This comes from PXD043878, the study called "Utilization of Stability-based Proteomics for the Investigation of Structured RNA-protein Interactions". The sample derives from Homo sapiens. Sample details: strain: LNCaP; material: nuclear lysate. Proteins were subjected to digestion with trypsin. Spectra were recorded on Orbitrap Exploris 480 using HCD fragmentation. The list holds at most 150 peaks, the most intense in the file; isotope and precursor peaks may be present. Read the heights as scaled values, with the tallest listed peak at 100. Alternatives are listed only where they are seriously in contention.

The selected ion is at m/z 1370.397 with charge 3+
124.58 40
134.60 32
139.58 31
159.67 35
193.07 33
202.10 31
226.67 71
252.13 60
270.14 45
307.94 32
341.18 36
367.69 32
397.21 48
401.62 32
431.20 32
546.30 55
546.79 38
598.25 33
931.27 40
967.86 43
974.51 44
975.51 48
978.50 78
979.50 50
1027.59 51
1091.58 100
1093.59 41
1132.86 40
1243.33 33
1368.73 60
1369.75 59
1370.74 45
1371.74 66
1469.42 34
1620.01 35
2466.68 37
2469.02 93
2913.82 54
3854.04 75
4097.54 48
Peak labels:
974.51  y9
1368.73  y13
978.50  b7
1091.58  b8
1027.59  b8-CH4SO
975.51  y9 isotope
979.50  b7 isotope
1369.75  y13 isotope
Likeliest peptide: (tmtpro)-AM(ox)QAAGQIPATALLPTMTPDGLAVTPTPVPVVGSQMTR, probability 0.60
Measured neutral mass: 4108.169 Da